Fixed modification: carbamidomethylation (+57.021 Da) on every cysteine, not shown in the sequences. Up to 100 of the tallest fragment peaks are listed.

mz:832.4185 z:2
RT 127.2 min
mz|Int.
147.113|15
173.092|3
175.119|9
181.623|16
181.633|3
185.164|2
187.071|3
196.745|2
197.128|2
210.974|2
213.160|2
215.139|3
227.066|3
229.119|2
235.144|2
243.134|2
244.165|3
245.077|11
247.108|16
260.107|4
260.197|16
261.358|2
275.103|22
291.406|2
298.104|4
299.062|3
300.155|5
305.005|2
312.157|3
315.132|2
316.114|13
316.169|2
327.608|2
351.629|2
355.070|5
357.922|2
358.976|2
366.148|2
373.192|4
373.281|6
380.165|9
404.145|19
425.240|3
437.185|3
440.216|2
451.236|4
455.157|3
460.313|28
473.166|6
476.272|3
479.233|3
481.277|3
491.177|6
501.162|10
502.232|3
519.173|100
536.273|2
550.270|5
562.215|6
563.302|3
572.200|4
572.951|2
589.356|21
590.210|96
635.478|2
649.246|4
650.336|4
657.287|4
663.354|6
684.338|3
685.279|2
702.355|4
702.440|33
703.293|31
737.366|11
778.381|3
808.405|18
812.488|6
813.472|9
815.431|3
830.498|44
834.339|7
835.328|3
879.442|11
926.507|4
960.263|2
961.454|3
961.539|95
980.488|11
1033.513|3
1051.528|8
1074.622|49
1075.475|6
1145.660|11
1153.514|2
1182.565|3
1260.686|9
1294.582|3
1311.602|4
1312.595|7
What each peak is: 519.173: b4, 590.210: b5, 961.539: y8, 1074.622: y9, 830.498: y7, 702.440: y6, 703.293: b6, 460.313: y4, 275.103: b2, 589.356: y5, 404.145: b3, 260.197: y2, 247.108: a2, 147.113: y1, 316.114: internal EDA, 245.077: internal ED, 1145.660: y10, 501.162: b4-18, 813.472: y7-17, 1260.686: y11, 834.339: b7, 812.488: y7-18, 373.281: y3, 491.177: a4, 562.215: a5, 1075.475: b9, 300.155: internal DAL, 373.192: internal LMQ, 298.104: internal EDA-18, 572.200: b5-18, 260.107: internal MQ, 227.066: internal ED-18, 215.139: internal LE-28, 481.277: y8^2, 187.071: internal DA, 502.232: internal MQLE, 685.279: b6-18, 243.134: internal LE, 316.169: internal ALM
Peptide: (-17.03)-QYEDALMQLESILK
Est. probability: 99%
Mods: cyclisation to pyroglutamate on the N-terminus; Molecular formula: C74H118N16O25S; Theoretical neutral mass: 1662.8175 Da; Precursor mass error: +3.0 ppm; Explained intensity: 74%; Cleavages seen: 12 of 13; From protein: Cytochrome P450 20A1 isoform X3 (LOC100768685, A0A9J7F765); Measured neutral mass: 1662.822 Da

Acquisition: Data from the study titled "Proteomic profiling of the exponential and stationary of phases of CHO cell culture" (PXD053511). The sample analysed here came from Cricetulus griseus. Cleaved with trypsin. Data were collected with HCD fragmentation on Orbitrap Eclipse.